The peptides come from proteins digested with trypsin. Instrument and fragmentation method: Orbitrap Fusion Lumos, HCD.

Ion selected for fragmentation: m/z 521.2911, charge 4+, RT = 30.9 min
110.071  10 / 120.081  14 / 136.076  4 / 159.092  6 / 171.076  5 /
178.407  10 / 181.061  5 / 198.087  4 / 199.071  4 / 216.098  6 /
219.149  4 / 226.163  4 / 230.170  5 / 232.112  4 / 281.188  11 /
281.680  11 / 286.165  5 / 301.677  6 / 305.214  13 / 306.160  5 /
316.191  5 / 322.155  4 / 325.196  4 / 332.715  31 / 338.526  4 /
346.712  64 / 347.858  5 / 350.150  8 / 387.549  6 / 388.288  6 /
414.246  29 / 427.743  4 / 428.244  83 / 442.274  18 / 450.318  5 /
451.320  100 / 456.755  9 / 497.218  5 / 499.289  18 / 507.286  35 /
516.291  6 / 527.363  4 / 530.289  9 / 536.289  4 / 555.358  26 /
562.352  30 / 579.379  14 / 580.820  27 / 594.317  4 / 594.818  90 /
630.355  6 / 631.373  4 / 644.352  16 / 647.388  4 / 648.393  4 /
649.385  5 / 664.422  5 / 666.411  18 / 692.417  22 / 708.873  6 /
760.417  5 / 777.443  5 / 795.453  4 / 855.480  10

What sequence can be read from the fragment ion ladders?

For the precursor at m/z 521.2911 in charge state 4+, the neutral mass is 2081.135 Da.

y ladder, starting at 19.018 for water plus a proton, read from the C-terminus:
y1 451.320: +432.302 = K(+304.21)
y2 579.379: +128.059 = Q
y3 666.411: +87.032 = S
y4 795.453: +129.042 = E
Step from the final y ion to the whole peptide (MH+): 1286.69 = residues left unassigned

b-ion series, N-terminus onward, starting at 1.007 (a proton):
b1 442.274: +441.267 = H with the terminal +304.21
b2 555.358: +113.084 = L/I
b3 692.417: +137.059 = H
b4 855.480: +163.063 = Y

Joining the ladders at b 855.480 and y 795.453: 432.22 = residues left unassigned

That gives (tmtpro)-HLHY(432.22 Da)ESQK(tmtpro); these steps do not settle the rest. Any L could be I.

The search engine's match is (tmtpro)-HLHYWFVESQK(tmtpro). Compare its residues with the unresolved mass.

432.22: WFV, 432.216 by calculation
Whole peptide: calculated 2081.134 Da, measured 2081.135.

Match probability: 0.99
Peak annotations:
y1: 451.320
y1²⁺: 226.163
y2: 579.379
y3: 666.411
y4: 795.453
b1: 442.274
b2: 555.358
b3: 692.417
b3²⁺: 346.712
b4: 855.480
b4²⁺: 428.244
b5³⁺: 347.858
b6²⁺: 594.818
b7²⁺: 644.352
b8²⁺: 708.873
y2-NH3: 562.352
y2-NH3²⁺: 281.680
y3-NH3: 649.385
y3-NH3²⁺: 325.196
y4-H2O: 777.443
a2: 527.363
a3: 664.422
internal SQ-H2O: 198.087
internal SQ: 216.098
internal YW-CO: 322.155
internal YW: 350.150
internal YWF: 497.218
imm H: 110.071
imm F: 120.081
imm Y: 136.076
imm W: 159.092
tag ion: 305.214